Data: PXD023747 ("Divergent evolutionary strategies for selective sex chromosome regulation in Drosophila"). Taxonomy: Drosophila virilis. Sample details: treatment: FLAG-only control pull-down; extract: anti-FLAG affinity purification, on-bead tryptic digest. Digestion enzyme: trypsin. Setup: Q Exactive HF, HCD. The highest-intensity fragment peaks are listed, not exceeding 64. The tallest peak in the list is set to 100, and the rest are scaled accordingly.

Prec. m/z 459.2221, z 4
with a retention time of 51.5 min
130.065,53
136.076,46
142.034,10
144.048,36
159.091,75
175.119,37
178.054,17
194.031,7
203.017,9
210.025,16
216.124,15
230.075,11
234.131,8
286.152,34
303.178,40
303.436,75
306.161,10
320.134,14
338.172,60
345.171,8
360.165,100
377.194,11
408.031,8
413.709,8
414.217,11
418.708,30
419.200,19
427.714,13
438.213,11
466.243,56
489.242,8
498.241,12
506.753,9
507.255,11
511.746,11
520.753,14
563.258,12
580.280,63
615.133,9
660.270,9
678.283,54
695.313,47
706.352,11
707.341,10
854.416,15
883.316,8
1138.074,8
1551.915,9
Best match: HKEPNTFWVDNYQR
Confidence: almost certain, 99%
Organism: Drosophila virilis; Stretches of unproven order: H1-T6
Fragment matches:
- 159.09: immonium W
- 580.28: y(4)
- 466.24: y(3)
- 678.28: y(5)-NH3
- 695.31: y(5)
- 136.08: immonium Y
- 303.18: y(2)
- 175.12: y(1)
- 286.15: y(2)-NH3
- 418.71: b(7)-H2O^2
- 419.20: b(7)-NH3^2
- 854.42: b(7)
- 520.75: b(8)^2
- 427.71: b(7)^2
- 563.26: y(4)-NH3
- 230.08: int. DN
- 511.75: b(8)-H2O^2
- 377.19: b(3)-H2O
- 707.34: b(6)
- 345.17: b(6)-H2O^2